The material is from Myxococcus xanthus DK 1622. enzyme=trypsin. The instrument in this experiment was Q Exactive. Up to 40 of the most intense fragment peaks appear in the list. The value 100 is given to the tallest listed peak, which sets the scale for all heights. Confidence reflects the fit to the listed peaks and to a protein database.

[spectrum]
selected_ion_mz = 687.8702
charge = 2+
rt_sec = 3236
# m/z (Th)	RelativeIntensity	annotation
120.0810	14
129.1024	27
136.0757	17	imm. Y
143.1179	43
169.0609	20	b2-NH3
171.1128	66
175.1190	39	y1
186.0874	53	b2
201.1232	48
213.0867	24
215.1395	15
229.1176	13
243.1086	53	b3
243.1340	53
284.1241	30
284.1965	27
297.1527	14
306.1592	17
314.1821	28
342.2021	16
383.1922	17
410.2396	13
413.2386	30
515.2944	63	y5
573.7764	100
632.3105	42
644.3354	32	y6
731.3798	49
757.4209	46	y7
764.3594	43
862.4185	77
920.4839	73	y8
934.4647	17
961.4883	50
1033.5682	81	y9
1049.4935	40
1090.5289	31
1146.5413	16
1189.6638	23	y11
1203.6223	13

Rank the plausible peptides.
GQGVLYLEPAATR
Confidence: near certain

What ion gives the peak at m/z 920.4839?
The m/z 920.4839 peak is y8, meaning the last 8 residues (YLEPAATR), charge 1+.

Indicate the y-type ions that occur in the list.
y1, y5, y6, y7, y8, y9 and y11.

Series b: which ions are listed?
b2 and b3.